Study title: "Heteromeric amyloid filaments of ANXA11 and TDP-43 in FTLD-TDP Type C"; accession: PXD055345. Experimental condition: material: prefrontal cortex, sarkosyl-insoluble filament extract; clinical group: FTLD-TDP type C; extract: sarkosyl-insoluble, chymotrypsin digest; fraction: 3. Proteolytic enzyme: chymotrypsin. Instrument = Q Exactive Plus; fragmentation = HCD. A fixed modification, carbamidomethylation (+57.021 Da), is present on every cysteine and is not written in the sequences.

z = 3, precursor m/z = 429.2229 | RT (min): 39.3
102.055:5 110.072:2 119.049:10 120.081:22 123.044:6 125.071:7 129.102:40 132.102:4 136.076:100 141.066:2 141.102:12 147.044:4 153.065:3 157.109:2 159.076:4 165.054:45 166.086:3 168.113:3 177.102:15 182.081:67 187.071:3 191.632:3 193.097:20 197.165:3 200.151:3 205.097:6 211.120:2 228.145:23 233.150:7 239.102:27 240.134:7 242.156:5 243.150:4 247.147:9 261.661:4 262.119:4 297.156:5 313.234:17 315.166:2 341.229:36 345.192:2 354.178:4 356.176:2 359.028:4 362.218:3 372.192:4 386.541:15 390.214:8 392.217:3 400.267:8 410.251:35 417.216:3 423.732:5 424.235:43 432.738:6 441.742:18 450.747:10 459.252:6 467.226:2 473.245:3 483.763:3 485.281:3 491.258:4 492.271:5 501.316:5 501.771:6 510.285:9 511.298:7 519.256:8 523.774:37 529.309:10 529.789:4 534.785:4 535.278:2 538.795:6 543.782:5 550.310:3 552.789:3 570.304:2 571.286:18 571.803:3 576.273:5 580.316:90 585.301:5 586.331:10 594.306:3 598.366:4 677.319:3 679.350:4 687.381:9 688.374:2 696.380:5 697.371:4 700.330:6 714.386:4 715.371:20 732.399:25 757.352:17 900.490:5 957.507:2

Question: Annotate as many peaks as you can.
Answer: immonium E 102.055, immonium F 120.081, immonium Y 136.076, int. TG-H2O 141.066, int. TG 159.076, int. GF-CO 177.102, y1 182.081, int. GE 187.071, a2 200.151, int. GF 205.097, b2-NH3 211.120, b2 228.145, y2 239.102, int. GFG 262.119, int. GEK-H2O 297.156, a3 313.234, int. GEK 315.166, b3 341.229, int. KGFG 390.214, b4-H2O 410.251, b9-H2O²⁺ 441.742, b9²⁺ 450.747, a5 501.316, b5-H2O 511.298, b5 529.309, b11-H2O²⁺ 543.782, b11²⁺ 552.789, y5 571.286, b6 586.331, a7 687.381, y6 700.330, b7 715.371, y7 757.352, b9 900.490

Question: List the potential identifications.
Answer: RALSTGEKGFGY
Confidence: firm, 99%

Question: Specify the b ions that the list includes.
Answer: b2, b3, b5, b6, b7, b9 and b11.